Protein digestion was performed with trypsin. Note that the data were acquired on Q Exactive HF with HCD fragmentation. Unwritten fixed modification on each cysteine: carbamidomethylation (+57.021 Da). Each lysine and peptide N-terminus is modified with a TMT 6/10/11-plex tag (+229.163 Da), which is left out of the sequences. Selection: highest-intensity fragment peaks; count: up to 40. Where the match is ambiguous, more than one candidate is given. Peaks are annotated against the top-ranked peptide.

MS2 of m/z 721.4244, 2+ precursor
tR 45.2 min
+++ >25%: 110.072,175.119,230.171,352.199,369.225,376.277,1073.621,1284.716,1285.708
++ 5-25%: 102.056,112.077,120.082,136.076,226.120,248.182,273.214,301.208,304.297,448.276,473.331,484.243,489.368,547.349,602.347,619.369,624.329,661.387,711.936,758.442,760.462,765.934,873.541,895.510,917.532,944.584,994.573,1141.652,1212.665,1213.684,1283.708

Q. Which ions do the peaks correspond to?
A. 175.119 y1+ +R; 369.225 y3+ +PP; 895.510 y8+; 994.573 y9+ +V; 1141.652 y10+ +F; 301.208 b1+ +A; 448.276 b2+ +F; 547.349 b3+ +V; 661.387 b4+ +N; 760.462 b5+ +V; 873.541 b6+ +L; 944.584 b7+ +A; 1073.621 b8+ +E; 352.199 y3-NH3+; 273.214 a1+; 102.056 imm E; 120.082 imm F; 230.171 cleaved tag

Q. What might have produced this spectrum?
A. {"AFVNVLAEPPR": 0.99}